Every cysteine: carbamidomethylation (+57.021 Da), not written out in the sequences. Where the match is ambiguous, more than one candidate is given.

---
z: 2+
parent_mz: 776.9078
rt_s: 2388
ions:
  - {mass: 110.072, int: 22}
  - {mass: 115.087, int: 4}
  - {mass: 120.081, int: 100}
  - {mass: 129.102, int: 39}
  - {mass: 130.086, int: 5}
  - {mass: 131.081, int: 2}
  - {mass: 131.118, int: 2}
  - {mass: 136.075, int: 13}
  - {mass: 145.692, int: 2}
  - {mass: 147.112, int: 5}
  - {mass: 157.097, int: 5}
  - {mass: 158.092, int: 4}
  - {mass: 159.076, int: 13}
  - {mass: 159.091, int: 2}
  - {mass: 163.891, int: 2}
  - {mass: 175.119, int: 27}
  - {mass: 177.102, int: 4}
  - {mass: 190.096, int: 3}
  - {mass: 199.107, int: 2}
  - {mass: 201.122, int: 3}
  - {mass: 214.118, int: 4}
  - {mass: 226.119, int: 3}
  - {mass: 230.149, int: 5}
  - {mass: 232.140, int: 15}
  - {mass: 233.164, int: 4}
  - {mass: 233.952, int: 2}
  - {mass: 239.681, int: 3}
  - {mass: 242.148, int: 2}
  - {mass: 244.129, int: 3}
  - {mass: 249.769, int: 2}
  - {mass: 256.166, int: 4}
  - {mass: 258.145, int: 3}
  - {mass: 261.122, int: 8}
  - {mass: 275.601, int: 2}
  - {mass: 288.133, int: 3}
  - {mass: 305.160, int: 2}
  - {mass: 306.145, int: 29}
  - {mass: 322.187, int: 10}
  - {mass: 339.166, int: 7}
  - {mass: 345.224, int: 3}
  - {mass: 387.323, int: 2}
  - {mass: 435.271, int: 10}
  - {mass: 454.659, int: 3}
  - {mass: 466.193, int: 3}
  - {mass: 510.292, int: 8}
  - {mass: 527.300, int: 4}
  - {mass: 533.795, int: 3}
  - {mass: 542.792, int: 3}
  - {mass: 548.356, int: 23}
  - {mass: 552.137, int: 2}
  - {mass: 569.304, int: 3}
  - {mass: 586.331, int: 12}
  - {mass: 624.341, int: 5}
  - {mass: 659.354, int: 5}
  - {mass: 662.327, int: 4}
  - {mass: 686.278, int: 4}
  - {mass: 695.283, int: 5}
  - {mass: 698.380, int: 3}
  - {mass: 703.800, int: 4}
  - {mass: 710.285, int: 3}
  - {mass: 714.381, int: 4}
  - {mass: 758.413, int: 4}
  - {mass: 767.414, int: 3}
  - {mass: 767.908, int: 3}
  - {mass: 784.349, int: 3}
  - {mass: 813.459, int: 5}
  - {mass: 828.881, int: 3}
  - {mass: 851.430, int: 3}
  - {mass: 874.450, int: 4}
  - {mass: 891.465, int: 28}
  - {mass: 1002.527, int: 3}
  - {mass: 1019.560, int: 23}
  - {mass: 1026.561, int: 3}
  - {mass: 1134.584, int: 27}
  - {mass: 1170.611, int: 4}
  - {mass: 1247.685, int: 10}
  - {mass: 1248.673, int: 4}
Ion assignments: y(1) +R (175.119), y(2) +F (322.187), y(3) +L (435.271), y(4) +L (548.356), y(7) +NND (891.465), y(8) +K (1019.560), y(9) +D (1134.584), y(10) +L (1247.685), y(10)++ (624.341), b(2) +TG (159.076), b(3) +F (306.145), y(1)-NH3 (158.092), y(2)-NH3 (305.160), y(7)-NH3 (874.450), y(8)-NH3 (1002.527), b(3)-H2O (288.133), a(2) (131.081), p-H2O++ (767.908), internal-DK (244.129), Imm-F (120.081)
First choice: TGFLDKNNDLLFR
Conf.: 99%
Other possibilities: none
Chemical formula: C70H109N19O21
Monoisotopic mass: 1551.8045 Da
Precursor mass error: -2.2 ppm
Matched intensity: 53%
Bond coverage: 9 of 12
Protein match: Unconventional myosin-Ic (MYO1C, O00159)
Position in protein: 556-568
Organism: Homo sapiens

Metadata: This one is from Homo sapiens. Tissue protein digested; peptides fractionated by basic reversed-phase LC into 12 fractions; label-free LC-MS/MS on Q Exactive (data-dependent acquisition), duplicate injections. Recorded for this sample: material: lung tissue; clinical group: adjacent non-tumor lung; method: label-free LC-MS/MS, Q Exactive, basic reversed-phase fractionation; fraction: bRPLC fraction 02. Spectra were acquired by HCD fragmentation.